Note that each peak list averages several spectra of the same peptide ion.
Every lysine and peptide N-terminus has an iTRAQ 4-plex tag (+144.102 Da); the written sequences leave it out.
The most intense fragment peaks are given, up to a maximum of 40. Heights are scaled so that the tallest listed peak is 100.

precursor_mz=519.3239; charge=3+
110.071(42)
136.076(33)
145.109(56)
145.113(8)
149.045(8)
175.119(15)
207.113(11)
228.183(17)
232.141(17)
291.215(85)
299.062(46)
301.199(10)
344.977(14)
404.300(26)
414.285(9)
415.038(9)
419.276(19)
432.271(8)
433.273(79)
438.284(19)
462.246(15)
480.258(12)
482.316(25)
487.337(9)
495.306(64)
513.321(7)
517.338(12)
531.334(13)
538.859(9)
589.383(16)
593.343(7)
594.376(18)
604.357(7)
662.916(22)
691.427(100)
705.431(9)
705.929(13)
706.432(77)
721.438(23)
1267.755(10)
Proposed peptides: {"SFTIKPVGFK": "secure, 99%"}
Mods: only the fixed ones
Molecular formula: C67[13C]9H122N15[15N]3O16
Intensity explained: 57%
Stretches of unproven order: none
Ions assigned:
mz,ion
145.109,tag ion
232.141,b1
291.215,y1
433.273,b5++
438.284,y2
462.246,b3-H2O
480.258,b3
482.316,y6++
487.337,internal TIK
495.306,y3
513.321,precursor-H2O+++
531.334,b7++
538.859,y7++
589.383,y8++
593.343,b4
594.376,y4
662.916,y9++
691.427,y5

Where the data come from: Species sampled: Plasmodium falciparum. Fragmented by HCD.